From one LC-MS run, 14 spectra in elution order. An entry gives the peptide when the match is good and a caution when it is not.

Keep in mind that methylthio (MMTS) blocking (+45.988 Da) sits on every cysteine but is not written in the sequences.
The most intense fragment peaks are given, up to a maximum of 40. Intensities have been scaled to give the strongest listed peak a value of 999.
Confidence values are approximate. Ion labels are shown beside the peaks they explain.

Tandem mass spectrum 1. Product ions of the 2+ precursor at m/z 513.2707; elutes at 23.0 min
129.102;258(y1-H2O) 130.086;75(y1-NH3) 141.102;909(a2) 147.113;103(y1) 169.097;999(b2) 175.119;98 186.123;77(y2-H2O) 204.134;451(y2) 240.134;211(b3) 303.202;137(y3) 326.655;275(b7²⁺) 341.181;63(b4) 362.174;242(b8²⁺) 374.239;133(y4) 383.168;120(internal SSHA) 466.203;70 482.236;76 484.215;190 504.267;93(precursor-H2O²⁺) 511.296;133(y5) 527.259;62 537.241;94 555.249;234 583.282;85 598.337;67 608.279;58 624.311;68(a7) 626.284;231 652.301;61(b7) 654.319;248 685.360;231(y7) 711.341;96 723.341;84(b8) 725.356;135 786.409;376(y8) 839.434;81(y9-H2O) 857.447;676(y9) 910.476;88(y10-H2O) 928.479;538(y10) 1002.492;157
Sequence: PAATSSHAVGK (0.99)
Modifications: none
Calculated monoisotopic mass: 1024.5302 Da
Precursor mass error: -3.2 ppm
Intensity explained: 77%
From protein: Reticulon-like protein (Mp_6g03260, A0AAF6BN29)
Protein's organism: Marchantia polymorpha
Observed mass: 1024.527 Da

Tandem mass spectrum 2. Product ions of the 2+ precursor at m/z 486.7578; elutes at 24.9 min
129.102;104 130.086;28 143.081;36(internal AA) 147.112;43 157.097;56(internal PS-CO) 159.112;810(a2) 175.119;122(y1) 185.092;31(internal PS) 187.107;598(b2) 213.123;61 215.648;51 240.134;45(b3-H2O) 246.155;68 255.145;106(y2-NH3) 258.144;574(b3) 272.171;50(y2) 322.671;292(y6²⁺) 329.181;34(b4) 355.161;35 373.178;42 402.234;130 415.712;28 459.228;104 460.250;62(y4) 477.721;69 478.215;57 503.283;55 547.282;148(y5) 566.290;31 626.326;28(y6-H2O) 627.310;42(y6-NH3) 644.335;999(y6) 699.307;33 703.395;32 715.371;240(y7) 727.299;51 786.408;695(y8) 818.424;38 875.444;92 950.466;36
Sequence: SVAAPSTSPR (0.99)
Modifications: none
Calculated monoisotopic mass: 971.5036 Da
Precursor mass error: -2.6 ppm
Intensity explained: 81%
From protein: D-3-phosphoglycerate dehydrogenase (AXG93_1333s1150, A0A176WQX5)
Protein's organism: Marchantia polymorpha
Observed mass: 971.501 Da

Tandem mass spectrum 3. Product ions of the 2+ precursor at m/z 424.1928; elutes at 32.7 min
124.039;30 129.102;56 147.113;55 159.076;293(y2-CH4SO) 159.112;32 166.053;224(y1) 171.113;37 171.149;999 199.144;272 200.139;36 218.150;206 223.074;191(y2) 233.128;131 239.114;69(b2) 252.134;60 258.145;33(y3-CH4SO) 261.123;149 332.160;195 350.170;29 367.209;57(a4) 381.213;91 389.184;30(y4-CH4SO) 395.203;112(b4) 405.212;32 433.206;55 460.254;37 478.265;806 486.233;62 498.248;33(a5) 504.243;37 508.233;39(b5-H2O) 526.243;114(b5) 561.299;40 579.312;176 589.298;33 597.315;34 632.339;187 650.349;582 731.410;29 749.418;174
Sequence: HTGVMVGM(ox) (0.85)
Modifications: oxidation on M8
Calculated monoisotopic mass: 846.3728 Da
Precursor mass error: -2.1 ppm
Intensity explained: 20%
Observed mass: 846.371 Da

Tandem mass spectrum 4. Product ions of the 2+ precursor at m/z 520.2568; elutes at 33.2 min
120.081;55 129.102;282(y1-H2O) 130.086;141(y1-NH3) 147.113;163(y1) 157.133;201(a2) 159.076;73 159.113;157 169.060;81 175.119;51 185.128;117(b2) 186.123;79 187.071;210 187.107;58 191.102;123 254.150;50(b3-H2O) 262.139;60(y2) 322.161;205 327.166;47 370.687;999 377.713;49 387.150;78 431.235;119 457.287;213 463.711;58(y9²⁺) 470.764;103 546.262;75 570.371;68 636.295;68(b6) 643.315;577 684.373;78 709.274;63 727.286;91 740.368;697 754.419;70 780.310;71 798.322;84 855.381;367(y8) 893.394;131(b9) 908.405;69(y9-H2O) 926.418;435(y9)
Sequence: IASNLDAADK plus a sodium ion in place of a proton (+21.982 Da), site not determined (0.90)
From protein: Uncharacterized protein (AXG93_3506s1130, A0A176VKF2)
Protein's organism: Marchantia polymorpha
Observed mass: 1038.499 Da

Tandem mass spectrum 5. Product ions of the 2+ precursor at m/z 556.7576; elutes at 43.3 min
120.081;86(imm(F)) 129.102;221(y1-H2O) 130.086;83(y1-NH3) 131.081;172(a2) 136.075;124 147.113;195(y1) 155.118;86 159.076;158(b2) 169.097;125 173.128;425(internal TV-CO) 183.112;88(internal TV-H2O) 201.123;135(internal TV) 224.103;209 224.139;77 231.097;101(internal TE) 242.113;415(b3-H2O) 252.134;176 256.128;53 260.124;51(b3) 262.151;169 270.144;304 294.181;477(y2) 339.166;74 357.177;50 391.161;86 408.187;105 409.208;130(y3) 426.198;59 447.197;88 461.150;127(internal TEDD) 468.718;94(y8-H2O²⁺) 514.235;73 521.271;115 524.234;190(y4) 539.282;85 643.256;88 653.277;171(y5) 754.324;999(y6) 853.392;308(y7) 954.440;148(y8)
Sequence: ASTVTEDDFK (0.99)
Modifications: none
Calculated monoisotopic mass: 1111.5033 Da
Precursor mass error: -2.4 ppm
Intensity explained: 69%
From protein: RRM domain-containing protein (AXG93_3617s1200, A0A176WDB5)
Protein's organism: Marchantia polymorpha
Observed mass: 1111.501 Da

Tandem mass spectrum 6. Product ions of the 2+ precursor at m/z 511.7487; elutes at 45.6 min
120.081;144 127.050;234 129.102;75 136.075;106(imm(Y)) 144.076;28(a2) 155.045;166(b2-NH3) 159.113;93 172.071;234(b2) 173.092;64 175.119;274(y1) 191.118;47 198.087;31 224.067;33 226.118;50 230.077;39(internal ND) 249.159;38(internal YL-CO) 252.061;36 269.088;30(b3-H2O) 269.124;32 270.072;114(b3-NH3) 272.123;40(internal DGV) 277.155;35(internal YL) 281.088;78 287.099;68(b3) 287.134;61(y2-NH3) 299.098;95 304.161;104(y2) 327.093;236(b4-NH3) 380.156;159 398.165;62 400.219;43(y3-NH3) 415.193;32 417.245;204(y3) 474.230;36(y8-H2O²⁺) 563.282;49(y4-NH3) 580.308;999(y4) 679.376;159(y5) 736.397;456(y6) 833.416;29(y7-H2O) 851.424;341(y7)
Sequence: GNDGVYLER (0.99)
Modifications: none
Calculated monoisotopic mass: 1021.4829 Da
Precursor mass error: -0.0 ppm
Intensity explained: 75%
From protein: Biotin carboxylase (AXG93_669s1170, A0A176W9Z8)
Protein's organism: Marchantia polymorpha
Observed mass: 1021.483 Da

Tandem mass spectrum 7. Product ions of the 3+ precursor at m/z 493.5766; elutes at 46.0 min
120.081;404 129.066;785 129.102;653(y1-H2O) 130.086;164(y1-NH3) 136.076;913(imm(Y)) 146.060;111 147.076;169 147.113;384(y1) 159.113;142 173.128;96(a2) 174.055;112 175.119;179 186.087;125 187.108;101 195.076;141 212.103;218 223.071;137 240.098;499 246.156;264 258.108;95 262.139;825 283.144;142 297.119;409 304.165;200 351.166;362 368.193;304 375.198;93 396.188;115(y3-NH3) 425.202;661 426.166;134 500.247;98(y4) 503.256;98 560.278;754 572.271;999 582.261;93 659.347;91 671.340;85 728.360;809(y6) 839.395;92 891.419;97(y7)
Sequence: LSVASEYEVSHEK at M+1 (0.80)
Observed mass: 1477.708 Da (M+1 peak)

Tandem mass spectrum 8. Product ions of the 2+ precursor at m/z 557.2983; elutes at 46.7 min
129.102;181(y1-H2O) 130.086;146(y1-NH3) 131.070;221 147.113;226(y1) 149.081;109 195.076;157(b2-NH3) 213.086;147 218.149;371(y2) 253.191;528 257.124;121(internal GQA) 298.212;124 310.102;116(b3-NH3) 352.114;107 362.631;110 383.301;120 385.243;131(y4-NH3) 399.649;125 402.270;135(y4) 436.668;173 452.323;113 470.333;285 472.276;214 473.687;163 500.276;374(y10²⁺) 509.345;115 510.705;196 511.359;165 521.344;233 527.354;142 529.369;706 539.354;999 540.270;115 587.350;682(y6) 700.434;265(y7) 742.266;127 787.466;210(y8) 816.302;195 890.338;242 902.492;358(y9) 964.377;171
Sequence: NPN(deam)SIGQAIAK (0.99)
Modifications: deamidation on N3
Calculated monoisotopic mass: 1112.5826 Da
Precursor mass error: -0.5 ppm
Intensity explained: 37%
From protein: arginine--tRNA ligase (AXG93_3459s1170, A0A176W4C6)
Protein's organism: Marchantia polymorpha
Observed mass: 1112.582 Da

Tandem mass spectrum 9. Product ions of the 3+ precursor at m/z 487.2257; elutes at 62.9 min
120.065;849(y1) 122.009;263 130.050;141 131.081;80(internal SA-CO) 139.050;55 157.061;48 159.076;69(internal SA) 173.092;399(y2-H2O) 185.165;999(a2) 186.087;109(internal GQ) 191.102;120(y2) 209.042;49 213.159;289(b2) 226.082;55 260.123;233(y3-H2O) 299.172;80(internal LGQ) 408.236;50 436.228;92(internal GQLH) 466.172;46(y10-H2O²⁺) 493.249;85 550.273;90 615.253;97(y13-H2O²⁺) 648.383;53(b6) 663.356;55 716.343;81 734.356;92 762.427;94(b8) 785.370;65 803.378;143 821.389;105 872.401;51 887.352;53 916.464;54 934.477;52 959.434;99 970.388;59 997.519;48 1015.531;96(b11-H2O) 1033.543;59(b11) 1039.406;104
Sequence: VLGQLHGGPSSCSAT (0.90)
Modifications: only the fixed ones
Calculated monoisotopic mass: 1458.6595 Da
Precursor mass error: -2.9 ppm
Intensity explained: 66%
Observed mass: 1458.655 Da

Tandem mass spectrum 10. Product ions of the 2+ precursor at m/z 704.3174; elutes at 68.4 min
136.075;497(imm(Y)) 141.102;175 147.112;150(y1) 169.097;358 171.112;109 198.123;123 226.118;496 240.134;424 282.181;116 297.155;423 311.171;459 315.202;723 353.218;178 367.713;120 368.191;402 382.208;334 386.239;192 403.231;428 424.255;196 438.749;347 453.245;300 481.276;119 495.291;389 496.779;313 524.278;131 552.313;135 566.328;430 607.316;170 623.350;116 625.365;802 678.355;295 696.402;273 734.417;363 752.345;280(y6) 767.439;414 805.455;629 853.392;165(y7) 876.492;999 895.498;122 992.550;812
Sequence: LN(deam)YYTPDYETK (0.55)
Observed mass: 1406.620 Da

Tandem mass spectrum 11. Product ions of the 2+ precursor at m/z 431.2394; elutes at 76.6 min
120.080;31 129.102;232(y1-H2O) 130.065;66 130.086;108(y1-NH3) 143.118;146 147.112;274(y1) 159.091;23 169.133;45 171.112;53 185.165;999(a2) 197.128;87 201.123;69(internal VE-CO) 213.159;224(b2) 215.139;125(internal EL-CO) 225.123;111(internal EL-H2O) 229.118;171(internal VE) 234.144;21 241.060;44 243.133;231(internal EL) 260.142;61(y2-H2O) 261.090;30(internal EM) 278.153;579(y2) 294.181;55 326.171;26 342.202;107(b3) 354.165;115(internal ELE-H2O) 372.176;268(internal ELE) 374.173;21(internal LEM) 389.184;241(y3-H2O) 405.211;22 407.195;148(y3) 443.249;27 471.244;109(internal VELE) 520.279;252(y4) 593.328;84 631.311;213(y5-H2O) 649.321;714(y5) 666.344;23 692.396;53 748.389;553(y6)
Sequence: IVELEMK (0.99)
Modifications: none
Calculated monoisotopic mass: 860.4677 Da
Precursor mass error: -4.1 ppm
Intensity explained: 88%
From protein: Biotin carboxyl carrier protein of acetyl-CoA carboxylase (AXG93_3932s1090, A0A176VKB0)
Protein's organism: Marchantia polymorpha
Observed mass: 860.464 Da

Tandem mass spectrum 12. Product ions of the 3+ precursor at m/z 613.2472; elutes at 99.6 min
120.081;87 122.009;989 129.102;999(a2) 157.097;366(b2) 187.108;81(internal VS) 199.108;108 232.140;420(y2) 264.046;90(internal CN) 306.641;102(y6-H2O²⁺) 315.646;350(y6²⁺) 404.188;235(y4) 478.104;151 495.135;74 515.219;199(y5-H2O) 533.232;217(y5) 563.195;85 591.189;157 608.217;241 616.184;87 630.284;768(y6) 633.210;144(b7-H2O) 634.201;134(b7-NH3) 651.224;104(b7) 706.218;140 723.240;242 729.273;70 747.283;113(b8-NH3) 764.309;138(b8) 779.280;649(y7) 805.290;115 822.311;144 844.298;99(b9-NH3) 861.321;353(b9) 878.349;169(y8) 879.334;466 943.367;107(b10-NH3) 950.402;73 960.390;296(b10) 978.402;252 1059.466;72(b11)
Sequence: GVSGSCNID(-h2o)VVCPEGDGR (0.65) or GVSGS(-h2o)CNIDVVCPEGDGR (0.10) or GVS(-h2o)GSCNIDVVCPEGDGR (0.10)
The site of the modification is ambiguous.
From protein: Protease 1 (P15636)
Protein's organism: Achromobacter lyticus
Observed mass: 1836.720 Da

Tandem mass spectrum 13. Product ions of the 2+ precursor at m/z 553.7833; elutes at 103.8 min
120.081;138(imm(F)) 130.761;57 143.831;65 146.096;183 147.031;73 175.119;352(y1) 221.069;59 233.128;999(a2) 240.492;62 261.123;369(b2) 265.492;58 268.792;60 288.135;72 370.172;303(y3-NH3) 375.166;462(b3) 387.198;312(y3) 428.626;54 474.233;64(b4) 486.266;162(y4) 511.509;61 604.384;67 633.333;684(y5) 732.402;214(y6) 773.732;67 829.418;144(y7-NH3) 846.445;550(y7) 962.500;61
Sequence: (+26)-SFNVFVPDR (0.85)
Modifications: an acetaldehyde adduct on the N-terminus
Calculated monoisotopic mass: 1105.5556 Da
Precursor mass error: -3.2 ppm
Intensity explained: 83%
From protein: Uncharacterized protein (AXG93_163s1270, A0A176VCA7)
Protein's organism: Marchantia polymorpha
Observed mass: 1105.552 Da

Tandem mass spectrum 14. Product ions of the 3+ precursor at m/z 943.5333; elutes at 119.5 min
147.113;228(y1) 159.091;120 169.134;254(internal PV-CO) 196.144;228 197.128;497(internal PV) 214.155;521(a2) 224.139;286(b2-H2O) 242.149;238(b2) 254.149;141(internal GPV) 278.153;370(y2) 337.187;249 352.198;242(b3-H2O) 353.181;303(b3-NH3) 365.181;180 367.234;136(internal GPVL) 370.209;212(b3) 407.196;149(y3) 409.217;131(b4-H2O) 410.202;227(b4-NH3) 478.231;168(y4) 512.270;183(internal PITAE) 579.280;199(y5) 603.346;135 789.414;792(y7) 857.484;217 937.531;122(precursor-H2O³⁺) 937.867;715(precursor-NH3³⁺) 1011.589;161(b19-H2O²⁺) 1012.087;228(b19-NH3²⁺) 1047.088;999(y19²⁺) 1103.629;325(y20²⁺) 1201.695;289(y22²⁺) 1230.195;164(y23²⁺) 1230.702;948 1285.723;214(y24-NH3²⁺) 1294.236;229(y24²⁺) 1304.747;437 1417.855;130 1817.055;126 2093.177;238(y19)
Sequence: QLQGPVLPIISERPAVELVPITAEMK (0.90)
Modifications: none
Calculated monoisotopic mass: 2827.5881 Da
Precursor mass error: -3.6 ppm
Intensity explained: 76%
From protein: 60S ribosomal protein L13 (AXG93_891s1000, A0A176VM06)
Protein's organism: Marchantia polymorpha
Observed mass: 2827.578 Da

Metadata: Species of origin: Marchantia polymorpha. Cleaved with trypsin. Acquisition: HCD on Orbitrap Exploris 480.